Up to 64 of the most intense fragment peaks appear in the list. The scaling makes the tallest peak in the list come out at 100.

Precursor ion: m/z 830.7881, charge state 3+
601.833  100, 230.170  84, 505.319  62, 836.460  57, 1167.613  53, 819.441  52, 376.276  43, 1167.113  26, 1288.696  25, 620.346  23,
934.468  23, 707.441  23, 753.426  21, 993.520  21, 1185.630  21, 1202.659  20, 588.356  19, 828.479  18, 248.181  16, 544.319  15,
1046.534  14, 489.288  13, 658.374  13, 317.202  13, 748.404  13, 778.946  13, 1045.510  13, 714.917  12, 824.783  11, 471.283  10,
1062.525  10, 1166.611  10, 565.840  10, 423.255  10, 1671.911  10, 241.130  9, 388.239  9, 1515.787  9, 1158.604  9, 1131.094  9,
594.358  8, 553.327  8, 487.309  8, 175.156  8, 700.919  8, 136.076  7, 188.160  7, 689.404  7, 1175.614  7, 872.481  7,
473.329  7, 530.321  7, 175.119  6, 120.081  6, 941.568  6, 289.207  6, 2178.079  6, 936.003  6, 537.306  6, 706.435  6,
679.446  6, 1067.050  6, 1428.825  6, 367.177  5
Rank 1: [TMT6plex]-SATVTRLEDLLQDAQDEK[TMT6plex] 0.99
PTMs: a TMT 6/10/11-plex tag on the N-terminus and a TMT 6/10/11-plex tag on K18; Intensity explained: 69%; Backbone bonds with an ion: 16 of 17; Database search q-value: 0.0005; Precursor neutral mass: 2489.342 Da; Order taken from the database: L7-E8
Assigned peaks:
601.833  100 [b(9)(2+)], 230.170  84 [cleaved tag], 505.319  62 [y(2)], 836.460  57 [b(13)(2+)], 1167.613  53 [?], 819.441  52 [y(5)], 376.276  43 [y(1)], 1167.113  26 [?], 1288.696  25 [y(9)], 620.346  23 [y(3)],
934.468  23 [y(6)], 707.441  23 [?], 753.426  21 [?], 993.520  21 [b(16)(2+)], 1185.630  21 [b(9)-17], 1202.659  20 [b(9)], 588.356  19 [b(4)], 828.479  18 [b(6)-17], 248.181  16 [?], 544.319  15 [b(8)(2+)],
1046.534  14 [?], 489.288  13 [b(3)], 658.374  13 [b(10)(2+)], 317.202  13 [b(1)], 748.404  13 [y(4)], 778.946  13 [b(12)(2+)], 1045.510  13 [?], 714.917  12 [b(11)(2+)], 824.783  11 [parent-18(3+)], 471.283  10 [?],
1062.525  10 [y(7)], 1166.611  10 [?], 565.840  10 [?], 423.255  10 [b(6)(2+)], 1671.911  10 [b(13)], 241.130  9 [?], 388.239  9 [b(2)], 1515.787  9 [?], 1158.604  9 [?], 1131.094  9 [?],
594.358  8 [?], 553.327  8 [?], 487.309  8 [y(2)-18], 175.156  8 [?], 700.919  8 [?], 136.076  7 [?], 188.160  7 [?], 689.404  7 [b(5)], 1175.614  7 [y(8)], 872.481  7 [?],
473.329  7 [?], 530.321  7 [?], 175.119  6 [?], 120.081  6 [?], 941.568  6 [b(7)-17], 289.207  6 [a(1)], 2178.079  6 [?], 936.003  6 [b(15)(2+)], 537.306  6 [?], 706.435  6 [?],
679.446  6 [?], 1067.050  6 [?], 1428.825  6 [b(11)], 367.177  5 [?]

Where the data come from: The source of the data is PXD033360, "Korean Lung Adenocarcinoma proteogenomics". Sample from Homo sapiens. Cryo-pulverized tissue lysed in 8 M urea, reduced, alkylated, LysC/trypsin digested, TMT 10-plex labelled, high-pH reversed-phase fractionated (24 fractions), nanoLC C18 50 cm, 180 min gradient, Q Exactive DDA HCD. Conditions of this sample: material: lung tissue; clinical group: never-smoker lung adenocarcinoma without EGFR or ALK alteration; extract: tryptic peptides, high-pH reversed-phase fraction, global proteome; fraction: 7. Protease for the digest: trypsin. Fragmentation by HCD; spectra measured on Q Exactive.